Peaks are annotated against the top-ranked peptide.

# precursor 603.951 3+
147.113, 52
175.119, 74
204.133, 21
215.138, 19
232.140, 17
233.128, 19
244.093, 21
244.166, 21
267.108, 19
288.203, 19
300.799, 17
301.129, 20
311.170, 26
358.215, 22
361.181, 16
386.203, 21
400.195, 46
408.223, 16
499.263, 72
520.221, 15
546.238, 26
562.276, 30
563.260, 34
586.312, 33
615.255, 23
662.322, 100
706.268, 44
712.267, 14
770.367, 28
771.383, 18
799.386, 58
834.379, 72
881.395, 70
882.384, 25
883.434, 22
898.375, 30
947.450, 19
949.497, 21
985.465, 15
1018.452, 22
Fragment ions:
662.322 b5
175.119 y1
499.263 b4
834.379 y7-64
799.386 b6
400.195 b6^2
898.375 y7
520.221 y4-64
Proposed sequence: NRLDYHISVQDM[Oxidation]M[Oxidation]R
Confidence: 0.90
Calculated mass: 1808.8298 Da
Bond coverage: 5 of 13
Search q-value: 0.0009
Protein: ATP synthase peripheral stalk subunit b, mitochondrial (Atp5pb, P19511)
Location: 195-208
Organism: Rattus norvegicus
Residues the ladder does not order: N1-D4, S8-M13

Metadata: This sample is of Rattus norvegicus origin. Recorded for this sample: strain: Sprague-Dawley; material: liver; treatment: disulfiram; dose: 100 mg/kg body weight; medium: standard diet; time: 12 weeks. Enzyme: trypsin. How were the spectra acquired? On Q Exactive, using HCD.